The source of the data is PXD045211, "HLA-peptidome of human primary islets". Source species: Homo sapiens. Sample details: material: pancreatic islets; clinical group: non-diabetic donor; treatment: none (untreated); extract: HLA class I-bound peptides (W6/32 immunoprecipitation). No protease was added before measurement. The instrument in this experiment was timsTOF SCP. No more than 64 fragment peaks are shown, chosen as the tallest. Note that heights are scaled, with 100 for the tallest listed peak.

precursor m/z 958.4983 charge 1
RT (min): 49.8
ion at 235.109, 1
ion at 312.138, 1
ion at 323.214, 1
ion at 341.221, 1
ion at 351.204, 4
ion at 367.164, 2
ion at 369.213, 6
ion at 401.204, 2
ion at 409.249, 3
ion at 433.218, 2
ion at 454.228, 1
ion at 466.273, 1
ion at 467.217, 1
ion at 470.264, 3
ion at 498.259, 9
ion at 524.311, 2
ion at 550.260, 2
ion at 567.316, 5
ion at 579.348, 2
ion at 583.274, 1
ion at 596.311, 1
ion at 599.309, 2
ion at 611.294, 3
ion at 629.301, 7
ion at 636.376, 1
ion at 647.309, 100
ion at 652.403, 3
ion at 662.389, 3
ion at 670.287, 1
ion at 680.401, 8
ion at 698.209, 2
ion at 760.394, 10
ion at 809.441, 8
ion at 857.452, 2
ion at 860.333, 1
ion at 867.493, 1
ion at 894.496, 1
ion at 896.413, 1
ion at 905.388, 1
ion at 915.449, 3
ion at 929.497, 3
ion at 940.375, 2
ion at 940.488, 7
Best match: TPIPGTIEM
How sure: 0.99
Molecular formula: C42H71N9O14S
Calculated monoisotopic mass: 957.4841 Da
Error: +7.2 ppm
Intensity explained: 80%
Bonds covered: 8 of 8
Protein match: Desmoglein-2 (DSG2, Q14126)
Measured neutral mass: 957.491 Da
Order not fixed by the main ion series: none
Ions assigned: 369.213 is int. IPGT; 401.204 is int. GTIE; 409.249 is b4; 466.273 is b5; 498.259 is int. PGTIE; 550.260 is y5; 567.316 is b6; 579.348 is int. PIPGTI; 629.301 is y6-H2O; 647.309 is y6; 652.403 is a7; 662.389 is b7-H2O; 680.401 is b7; 760.394 is y7; 809.441 is b8; 857.452 is y8; 940.488 is p-H2O